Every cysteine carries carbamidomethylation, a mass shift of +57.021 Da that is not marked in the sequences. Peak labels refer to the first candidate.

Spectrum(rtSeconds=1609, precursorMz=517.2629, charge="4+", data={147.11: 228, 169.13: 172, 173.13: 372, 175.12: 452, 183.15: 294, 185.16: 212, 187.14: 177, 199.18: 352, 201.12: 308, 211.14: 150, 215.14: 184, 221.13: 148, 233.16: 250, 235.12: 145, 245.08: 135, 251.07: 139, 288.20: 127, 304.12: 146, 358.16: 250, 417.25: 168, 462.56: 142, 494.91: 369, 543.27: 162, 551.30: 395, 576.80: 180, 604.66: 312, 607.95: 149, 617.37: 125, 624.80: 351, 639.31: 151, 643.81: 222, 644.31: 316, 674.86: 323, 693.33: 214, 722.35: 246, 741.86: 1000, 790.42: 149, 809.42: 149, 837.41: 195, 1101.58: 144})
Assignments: y1 (175.12); y3 (417.25); y9++ (543.27); y10++ (624.80); y11++ (693.33); y11+++ (462.56); y12++ (741.86); y12+++ (494.91); a2 (199.18); internal-LED (358.16)
Top candidate: ILEDIPHYGQN[+0.9840]RPDLER, 0.50; else ILEDIPHYGQ[+0.9840]NRPDLER, 0.35
The fragments leave the site open.
Measured neutral mass: 2065.022 Da

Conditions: organism=Pocillopora acuta. Sample conditions: material: whole larvae (pool of 10); time: planula larva. The proteins underwent trypsin digestion. Mass spectrometer Q Exactive HF, fragmentation HCD.